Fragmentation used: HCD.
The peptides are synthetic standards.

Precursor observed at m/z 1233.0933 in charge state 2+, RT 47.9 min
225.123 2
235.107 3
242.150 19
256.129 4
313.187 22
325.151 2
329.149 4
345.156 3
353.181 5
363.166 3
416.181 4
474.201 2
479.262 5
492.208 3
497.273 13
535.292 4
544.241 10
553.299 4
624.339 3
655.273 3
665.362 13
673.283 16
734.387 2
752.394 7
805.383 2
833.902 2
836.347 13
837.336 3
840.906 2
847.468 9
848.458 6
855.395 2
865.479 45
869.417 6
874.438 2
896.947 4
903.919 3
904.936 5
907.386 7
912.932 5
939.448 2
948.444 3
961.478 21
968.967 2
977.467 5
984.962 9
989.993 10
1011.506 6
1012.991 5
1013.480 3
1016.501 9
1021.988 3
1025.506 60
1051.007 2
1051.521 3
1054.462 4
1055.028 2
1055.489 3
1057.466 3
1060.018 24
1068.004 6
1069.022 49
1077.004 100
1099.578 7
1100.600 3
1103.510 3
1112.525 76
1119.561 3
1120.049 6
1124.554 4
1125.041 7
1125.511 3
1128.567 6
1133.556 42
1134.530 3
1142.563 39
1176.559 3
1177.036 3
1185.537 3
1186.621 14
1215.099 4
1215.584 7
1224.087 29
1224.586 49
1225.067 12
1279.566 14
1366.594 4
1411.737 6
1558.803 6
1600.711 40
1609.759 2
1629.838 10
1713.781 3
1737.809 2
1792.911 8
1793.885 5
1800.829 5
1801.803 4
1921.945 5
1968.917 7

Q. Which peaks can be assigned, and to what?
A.
* 329.149 = y2
* 416.181 = y3
* 544.241 = y5
* 673.283 = y6
* 836.347 = y7
* 907.386 = y8
* 1054.462 = y9
* 1279.566 = y12
* 1366.594 = y13
* 1600.711 = y15
* 1713.781 = y16
* 1800.829 = y17
* 1968.917 = y19
* 984.962 = y19^2
* 1077.004 = y21^2
* 1112.525 = y22^2
* 1176.559 = y23^2
* 242.150 = b2
* 313.187 = b3
* 497.273 = b5
* 665.362 = b7
* 752.394 = b8
* 865.479 = b9
* 1186.621 = b12
* 1411.737 = b15
* 1558.803 = b16
* 1629.838 = b17
* 1792.911 = b18
* 896.947 = b18^2
* 1921.945 = b19
* 961.478 = b19^2
* 989.993 = b20^2
* 1025.506 = b21^2
* 1069.022 = b22^2
* 1142.563 = b23^2
* 655.273 = y6-H2O
* 1068.004 = y21-H2O^2
* 1103.510 = y22-H2O^2
* 225.123 = b2-NH3
* 479.262 = b5-H2O
* 734.387 = b8-H2O
* 847.468 = b9-H2O
* 848.458 = b9-NH3
* 1016.501 = b21-H2O^2
* 1060.018 = b22-H2O^2
* 1133.556 = b23-H2O^2
* 1224.087 = precursor-H2O^2
* 1224.586 = precursor-NH3^2
* 235.107 = internal AY
* 256.129 = internal APS
* 353.181 = internal APSP
* 363.166 = internal GASF
* 553.299 = internal PSPASI

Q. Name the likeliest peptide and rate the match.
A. LQAPSPASIPHSPGAFAYEGASFY
Confidence: near certain, 99%

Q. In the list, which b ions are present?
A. b2, b3, b5, b7, b8, b9, b12, b15, b16, b17, b18, b19, b20, b21, b22 and b23.

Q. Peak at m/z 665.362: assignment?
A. m/z 665.362 is assigned as b7, that is, the first 7 residues (LQAPSPA), charge 1+.

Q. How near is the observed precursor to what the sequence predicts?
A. The computed m/z is 1233.0922; the error is therefore +0.9 ppm.

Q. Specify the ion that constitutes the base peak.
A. The signal at m/z 1077.004 is annotated y21^2: the last 21 residues (PSPASIPHSPGAFAYEGASFY), charge 2+.